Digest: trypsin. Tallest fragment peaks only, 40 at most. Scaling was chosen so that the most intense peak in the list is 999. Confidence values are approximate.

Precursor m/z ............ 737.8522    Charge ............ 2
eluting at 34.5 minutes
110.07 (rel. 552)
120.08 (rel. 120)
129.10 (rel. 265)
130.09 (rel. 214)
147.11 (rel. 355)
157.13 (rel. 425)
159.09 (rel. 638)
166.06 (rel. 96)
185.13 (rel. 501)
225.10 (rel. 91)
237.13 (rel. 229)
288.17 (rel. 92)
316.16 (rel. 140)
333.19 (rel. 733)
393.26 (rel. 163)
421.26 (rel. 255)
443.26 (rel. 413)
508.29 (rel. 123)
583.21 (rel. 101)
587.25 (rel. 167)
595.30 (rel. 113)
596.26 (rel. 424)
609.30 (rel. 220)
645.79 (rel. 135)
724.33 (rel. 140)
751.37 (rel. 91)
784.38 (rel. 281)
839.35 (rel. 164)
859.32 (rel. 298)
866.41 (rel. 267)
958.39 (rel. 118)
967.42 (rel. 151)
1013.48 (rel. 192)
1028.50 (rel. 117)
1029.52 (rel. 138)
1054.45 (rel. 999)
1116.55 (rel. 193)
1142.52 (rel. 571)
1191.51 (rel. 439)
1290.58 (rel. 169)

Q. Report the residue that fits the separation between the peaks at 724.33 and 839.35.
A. The peaks are 115.02 apart, matching asparagine (N) with deamidation with residue mass 115.03.

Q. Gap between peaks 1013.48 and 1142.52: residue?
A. Between the peaks lies a gap of 129.04, matching glutamate (E), for which the residue mass is 129.04.

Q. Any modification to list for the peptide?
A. Yes (deamidation on N7).

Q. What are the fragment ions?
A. 147.11 [y1 +K] | 333.19 [y2 +W] | 609.30 [y4 +FE] | 724.33 [y5 +D] | 839.35 [y6 +N[+0.9840]] | 967.42 [y7 +Q] | 1054.45 [y8 +S] | 1191.51 [y9 +H] | 596.26 [y9(2+)] | 1290.58 [y10 +V] | 645.79 [y10(2+)] | 185.13 [b2 +AI] | 421.26 [b4 +VH] | 508.29 [b5 +S] | 751.37 [b7 +QN[+0.9840]] | 866.41 [b8 +D] | 1013.48 [b9 +F] | 1142.52 [b10 +E] | 129.10 [y1-18] | 130.09 [y1-17] | 316.16 [y2-17] | 587.25 [y9-18(2+)] | 157.13 [a2] | 393.26 [a4] | 225.10 [int HS] | 237.13 [int VH] | 110.07 [imm H] | 120.08 [imm F] | 159.09 [imm W]

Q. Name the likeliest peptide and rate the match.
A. AIVHSQN[+0.9840]DFEWK (prob. 98%)